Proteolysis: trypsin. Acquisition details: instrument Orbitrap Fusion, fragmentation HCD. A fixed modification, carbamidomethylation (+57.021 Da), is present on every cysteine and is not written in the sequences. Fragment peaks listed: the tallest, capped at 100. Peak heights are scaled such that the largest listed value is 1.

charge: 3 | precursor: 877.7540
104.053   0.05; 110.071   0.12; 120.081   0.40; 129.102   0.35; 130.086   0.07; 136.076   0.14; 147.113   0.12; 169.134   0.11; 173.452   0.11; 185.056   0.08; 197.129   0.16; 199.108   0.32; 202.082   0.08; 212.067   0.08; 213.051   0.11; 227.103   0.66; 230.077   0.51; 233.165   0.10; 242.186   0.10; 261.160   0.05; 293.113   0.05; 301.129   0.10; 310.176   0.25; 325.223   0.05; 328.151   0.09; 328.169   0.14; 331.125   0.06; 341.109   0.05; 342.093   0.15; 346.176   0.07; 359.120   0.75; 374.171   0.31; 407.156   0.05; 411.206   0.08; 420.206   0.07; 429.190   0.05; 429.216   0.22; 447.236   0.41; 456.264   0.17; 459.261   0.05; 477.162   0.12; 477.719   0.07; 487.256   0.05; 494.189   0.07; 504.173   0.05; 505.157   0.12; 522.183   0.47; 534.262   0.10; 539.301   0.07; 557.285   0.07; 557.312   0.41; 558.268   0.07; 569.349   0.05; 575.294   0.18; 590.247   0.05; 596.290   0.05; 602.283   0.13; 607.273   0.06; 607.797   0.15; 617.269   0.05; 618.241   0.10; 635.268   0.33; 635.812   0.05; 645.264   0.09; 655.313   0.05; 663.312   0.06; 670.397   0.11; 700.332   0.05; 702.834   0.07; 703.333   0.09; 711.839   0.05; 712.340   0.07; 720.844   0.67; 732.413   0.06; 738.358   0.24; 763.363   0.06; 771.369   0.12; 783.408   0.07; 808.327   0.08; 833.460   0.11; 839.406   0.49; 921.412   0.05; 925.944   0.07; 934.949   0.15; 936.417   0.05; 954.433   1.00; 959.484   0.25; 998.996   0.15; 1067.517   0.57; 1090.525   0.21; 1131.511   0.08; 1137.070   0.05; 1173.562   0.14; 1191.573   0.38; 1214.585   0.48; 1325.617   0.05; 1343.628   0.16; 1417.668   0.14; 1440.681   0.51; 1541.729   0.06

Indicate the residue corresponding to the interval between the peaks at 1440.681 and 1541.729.
Peak-to-peak difference 101.048; matches threonine (T), residue mass 101.048.

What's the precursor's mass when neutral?
2630.240 Da, which is the difference m/z − 1.00728 multiplied by 3.

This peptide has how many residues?
The peptide is 21 residues long.

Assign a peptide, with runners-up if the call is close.
DNEYLKPVMTPEFLDTYQHYK, 99%

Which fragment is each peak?
147.113 [y_1], 310.176 [y_2], 447.236 [y_3], 575.294 [y_4], 738.358 [y_5], 839.406 [y_6], 420.206 [y_6^2], 954.433 [y_7], 477.719 [y_7^2], 1067.517 [y_8], 534.262 [y_8^2], 1214.585 [y_9], 607.797 [y_9^2], 1343.628 [y_10], 1440.681 [y_11], 720.844 [y_11^2], 1541.729 [y_12], 771.369 [y_12^2], 934.949 [y_15^2], 998.996 [y_16^2], 1137.070 [y_18^2], 230.077 [b_2], 359.120 [b_3], 522.183 [b_4], 635.268 [b_5], 763.363 [b_6], 959.484 [b_8], 1090.525 [b_9], 1191.573 [b_10], 596.290 [b_10^2], 1417.668 [b_12], 129.102 [y_1-H2O], 130.086 [y_1-NH3], 557.285 [y_4-H2O], 558.268 [y_4-NH3], 936.417 [y_7-H2O], 1325.617 [y_10-H2O], 663.312 [y_10-H2O^2], 711.839 [y_11-H2O^2], 925.944 [y_15-H2O^2], 212.067 [b_2-H2O], 213.051 [b_2-NH3], 341.109 [b_3-H2O], 342.093 [b_3-NH3], 504.173 [b_4-H2O], 505.157 [b_4-NH3], 618.241 [b_5-NH3], 1173.562 [b_10-H2O], 635.812 [b_11-H2O^2], 700.332 [b_12-H2O^2], 202.082 [a_2], 331.125 [a_3], 494.189 [a_4], 607.273 [a_5], 169.134 [internal-PV-CO], 197.129 [internal-PV], 199.108 [internal-TP], 227.103 [internal-PE], 233.165 [internal-FL-CO], 242.186 [internal-LK], 261.160 [internal-FL], 293.113 [internal-EY], 301.129 [internal-HY], 325.223 [internal-KPV], 328.151 [internal-TPE], 328.169 [internal-PVM], 374.171 [internal-PEF], 407.156 [internal-NEY], 429.190 [internal-YQH], 429.216 [internal-PVMT], 456.264 [internal-KPVM], 487.256 [internal-PEFL], 602.283 [internal-PEFLD], 655.313 [internal-PVMTPE], 703.333 [internal-PEFLDT], 104.053 [imm. M], 110.071 [imm. H], 120.081 [imm. F], 136.076 [imm. Y], 712.340 [y_11-H2O^2 M+1]